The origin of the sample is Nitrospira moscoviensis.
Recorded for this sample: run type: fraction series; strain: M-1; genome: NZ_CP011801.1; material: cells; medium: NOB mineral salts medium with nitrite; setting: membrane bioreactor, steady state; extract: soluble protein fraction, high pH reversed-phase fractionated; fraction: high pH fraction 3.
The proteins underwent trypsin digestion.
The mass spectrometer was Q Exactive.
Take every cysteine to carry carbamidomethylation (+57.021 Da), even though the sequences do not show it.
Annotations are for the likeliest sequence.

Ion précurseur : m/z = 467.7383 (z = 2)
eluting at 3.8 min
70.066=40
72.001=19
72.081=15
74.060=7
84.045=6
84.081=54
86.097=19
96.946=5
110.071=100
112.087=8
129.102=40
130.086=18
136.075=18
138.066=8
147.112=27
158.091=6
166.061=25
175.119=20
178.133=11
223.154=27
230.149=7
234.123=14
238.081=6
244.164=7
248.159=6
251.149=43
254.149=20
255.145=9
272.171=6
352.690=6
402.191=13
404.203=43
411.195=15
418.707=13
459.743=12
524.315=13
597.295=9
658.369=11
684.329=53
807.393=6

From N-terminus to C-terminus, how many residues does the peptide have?
A total of 8 residues.

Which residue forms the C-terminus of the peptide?
R (arginine).

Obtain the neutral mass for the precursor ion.
Using (m/z − 1.00728) × 2, the mass is 933.462 Da.

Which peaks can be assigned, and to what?
y1 +R (175.119) | y6 (684.329) | y7^2+ +H (411.195) | b2 +LH (251.149) | b6 (597.295) | y1-NH3 (158.091) | y7-H2O^2+ (402.191) | a2 (223.154) | immonium T (74.060) | immonium L/I (86.097) | immonium H (110.071) | immonium R-NH3 (112.087) | immonium Y (136.075)

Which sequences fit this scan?
LHSSTAYR, 99%

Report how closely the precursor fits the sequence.
We calculate m/z 467.7407, so the error is -5.1 ppm.